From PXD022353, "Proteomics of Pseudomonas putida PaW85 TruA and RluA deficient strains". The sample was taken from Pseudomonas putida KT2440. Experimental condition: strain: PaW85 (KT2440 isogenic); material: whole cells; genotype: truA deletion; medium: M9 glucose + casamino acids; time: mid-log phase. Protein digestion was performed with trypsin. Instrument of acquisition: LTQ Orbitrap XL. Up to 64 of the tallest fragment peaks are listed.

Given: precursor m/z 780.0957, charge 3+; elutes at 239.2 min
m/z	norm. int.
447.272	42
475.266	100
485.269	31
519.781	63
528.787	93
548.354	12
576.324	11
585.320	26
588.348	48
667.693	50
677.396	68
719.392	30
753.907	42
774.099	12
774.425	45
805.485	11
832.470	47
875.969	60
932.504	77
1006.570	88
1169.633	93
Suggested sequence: [Gln->pyro-Glu]-QLLHLMIHSLYSNKEIFLR
Confidence in the match: 99%
Modifications: cyclisation to pyroglutamate on the N-terminus
Chemical formula: C109H172N28O27S
Calculated mass: 2337.2667 Da
Cleavages seen: 12 of 18
Protein: Chaperone protein HtpG (htpG, Q88FB9)
Location: 18-36
Measured neutral mass: 2337.265 Da
Stretches of unproven order: Q1-L3, S12-N13, I16-R19
Peak labels: 447.272: a4; 475.266: b4; 485.269: b8²⁺; 519.781: b9-H2O²⁺; 528.787: b9²⁺; 548.354: y4; 576.324: b10-H2O²⁺; 585.320: b10²⁺; 588.348: b5; 667.693: y16³⁺; 677.396: y5; 719.392: b6; 753.907: y12²⁺; 774.099: parent-H2O³⁺; 774.425: parent-NH3³⁺; 805.485: y6; 832.470: b7; 875.969: y14²⁺; 932.504: y15²⁺; 1006.570: y8; 1169.633: b10